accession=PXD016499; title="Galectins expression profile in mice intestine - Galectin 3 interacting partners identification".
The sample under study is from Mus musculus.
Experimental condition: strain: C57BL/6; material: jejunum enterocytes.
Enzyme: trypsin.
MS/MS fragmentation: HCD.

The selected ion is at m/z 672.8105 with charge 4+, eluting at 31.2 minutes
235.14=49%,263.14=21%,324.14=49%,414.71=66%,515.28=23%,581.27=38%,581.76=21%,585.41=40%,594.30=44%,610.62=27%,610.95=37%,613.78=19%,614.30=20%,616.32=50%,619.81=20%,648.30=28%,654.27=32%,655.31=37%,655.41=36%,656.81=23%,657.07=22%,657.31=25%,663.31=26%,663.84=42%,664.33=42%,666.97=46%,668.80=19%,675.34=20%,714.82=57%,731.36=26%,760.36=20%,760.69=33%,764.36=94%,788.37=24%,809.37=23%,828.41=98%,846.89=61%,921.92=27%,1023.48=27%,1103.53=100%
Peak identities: a2 = 235.14 | b2 = 263.14 | y7(2+) = 414.71 | b10(2+) = 581.27 | y5 = 594.30 | y10(2+) = 613.78 | parent-CH4SO(4+) = 656.81 | y12(2+) = 714.82 | y6 = 731.36 | y20(3+) = 760.36 | y13(2+) = 764.36 | y21(3+) = 809.37 | y7 = 828.41 | y15(2+) = 921.92
Best hit: VYM(ox)GHGGKPW(diox)VSDFNHPHYQAGR
Confidence: 0.35
Other possibilities: n/a
Precursor neutral mass: 2687.213 Da